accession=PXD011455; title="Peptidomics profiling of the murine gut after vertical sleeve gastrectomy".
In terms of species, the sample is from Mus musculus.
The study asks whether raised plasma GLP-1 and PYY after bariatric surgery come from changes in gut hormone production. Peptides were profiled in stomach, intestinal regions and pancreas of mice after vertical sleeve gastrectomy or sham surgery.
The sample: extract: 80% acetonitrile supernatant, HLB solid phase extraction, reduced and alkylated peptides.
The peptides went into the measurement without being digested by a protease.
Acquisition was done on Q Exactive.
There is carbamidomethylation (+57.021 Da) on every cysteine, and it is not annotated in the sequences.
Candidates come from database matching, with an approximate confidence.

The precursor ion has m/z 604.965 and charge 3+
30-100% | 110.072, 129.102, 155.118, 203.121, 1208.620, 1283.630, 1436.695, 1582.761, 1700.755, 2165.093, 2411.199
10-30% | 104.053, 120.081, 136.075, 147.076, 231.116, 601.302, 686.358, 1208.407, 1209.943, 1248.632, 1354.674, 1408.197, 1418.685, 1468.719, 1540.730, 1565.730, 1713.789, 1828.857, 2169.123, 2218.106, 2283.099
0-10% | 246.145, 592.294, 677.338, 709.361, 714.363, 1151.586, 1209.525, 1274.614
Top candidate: VMNNATCTRVYEKVQ 0.99
Mods: only the fixed ones
Calculated mass: 1811.8658 Da
Cleavages seen: 7 of 14
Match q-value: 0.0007
Source protein: Fatty acid-binding protein 5 (Fabp5, Q05816)
Observed mass: 1811.873 Da
Stretches of unproven order: T6-K13
Fragment matches:
104.05 imm M
136.08 imm Y
147.08 y(1)
203.12 a(2)
231.12 b(2)
246.15 y(2)
1283.63 y(10)
1354.67 y(11)
1468.72 y(12)
1565.73 y(13)-NH3
1582.76 y(13)
1713.79 y(14)